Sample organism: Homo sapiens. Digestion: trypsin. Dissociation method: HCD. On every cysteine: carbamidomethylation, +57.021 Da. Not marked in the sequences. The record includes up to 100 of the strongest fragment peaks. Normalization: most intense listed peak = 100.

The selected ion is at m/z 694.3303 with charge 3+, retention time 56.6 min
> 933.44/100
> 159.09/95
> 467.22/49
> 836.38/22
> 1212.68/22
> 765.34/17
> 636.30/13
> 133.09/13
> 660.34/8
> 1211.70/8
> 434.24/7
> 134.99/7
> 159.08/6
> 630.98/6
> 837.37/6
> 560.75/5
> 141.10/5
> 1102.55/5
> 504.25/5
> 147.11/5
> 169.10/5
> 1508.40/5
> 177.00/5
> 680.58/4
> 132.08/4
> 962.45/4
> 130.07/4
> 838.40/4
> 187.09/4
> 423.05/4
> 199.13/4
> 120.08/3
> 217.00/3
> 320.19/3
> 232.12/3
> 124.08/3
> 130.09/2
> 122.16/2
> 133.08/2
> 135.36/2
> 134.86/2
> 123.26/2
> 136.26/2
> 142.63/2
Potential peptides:
* SNGDFLASGLWPAESDTWK - fairly confident
Chemical formula: C94H133N23O31
Monoisotopic mass: 2079.9538 Da
Error: +7.3 ppm
Backbone bonds with an ion: 6 of 18
Source protein: Protein EVI2A (EVI2A, P22794)
Residues: 179-197
Organism: Homo sapiens
Measured neutral mass: 2079.969 Da
Marked peaks: immonium F at 120.08; y1-NH3 at 130.09; internal-PA-CO at 141.10; y1 at 147.11; immonium W at 159.09; internal-PA at 169.10; y3 at 434.24; y8^2+ at 467.22; y5 at 636.30; y6 at 765.34; y7 at 836.38; y8 at 933.44